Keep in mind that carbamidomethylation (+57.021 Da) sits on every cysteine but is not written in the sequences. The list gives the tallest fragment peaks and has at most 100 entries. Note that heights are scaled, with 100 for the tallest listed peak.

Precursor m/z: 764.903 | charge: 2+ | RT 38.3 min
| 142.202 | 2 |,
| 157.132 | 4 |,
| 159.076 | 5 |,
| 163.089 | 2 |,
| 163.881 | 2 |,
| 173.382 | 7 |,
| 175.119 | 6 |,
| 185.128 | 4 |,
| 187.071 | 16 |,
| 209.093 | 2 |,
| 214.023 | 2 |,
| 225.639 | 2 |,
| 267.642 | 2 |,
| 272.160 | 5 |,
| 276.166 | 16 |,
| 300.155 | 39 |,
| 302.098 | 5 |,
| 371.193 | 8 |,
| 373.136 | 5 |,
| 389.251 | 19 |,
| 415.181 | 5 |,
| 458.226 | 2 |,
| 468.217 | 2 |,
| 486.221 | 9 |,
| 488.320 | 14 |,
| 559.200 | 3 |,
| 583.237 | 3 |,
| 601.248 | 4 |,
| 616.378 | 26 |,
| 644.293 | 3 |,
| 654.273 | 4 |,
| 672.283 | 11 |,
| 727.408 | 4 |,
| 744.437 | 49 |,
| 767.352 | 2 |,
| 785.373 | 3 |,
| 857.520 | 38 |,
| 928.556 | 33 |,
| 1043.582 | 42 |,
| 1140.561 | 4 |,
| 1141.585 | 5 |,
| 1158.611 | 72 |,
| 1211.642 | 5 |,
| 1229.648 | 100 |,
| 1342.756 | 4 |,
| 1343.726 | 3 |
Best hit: DAIADN(+0.98)ALQQVLTR (prob. 99%)
Modified residues: deamidation on N6 | Calculated mass: 1527.7893 Da | Share of listed intensity explained: 95% | Protein match: Isocitrate dehydrogenase [NADP] (icd2, A0A0D8FUQ2) | Protein's organism: Ferrimicrobium acidiphilum | Order not fixed by the main ion series: D1-A2
Peak annotations: 175.12: y1; 276.17: y2; 389.25: y3; 488.32: y4; 616.38: y5; 744.44: y6; 857.52: y7; 928.56: y8; 1043.58: y9; 1158.61: y10; 1229.65: y11; 187.07: b2; 300.16: b3; 371.19: b4; 486.22: b5; 601.25: b6; 672.28: b7; 785.37: b8; 1140.56: b11; 727.41: y6-NH3; 1141.59: y10-NH3; 1211.64: y11-H2O; 583.24: b6-H2O; 654.27: b7-H2O; 767.35: b8-H2O; 159.08: a2; 272.16: a3; 458.23: a5; 644.29: a7; 157.13: internal AI-CO; 185.13: internal AI; 302.10: internal ADN(+0.98); 373.14: internal ADN(+0.98)A; 415.18: internal IADN(+0.98)

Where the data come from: The sample was obtained from Ferrimicrobium acidiphilum DSM 19497. Conditions of this sample: strain: DSM 19497; material: cells. The proteins underwent trypsin digestion. Tandem mass spectra were obtained on Orbitrap Fusion by means of HCD fragmentation.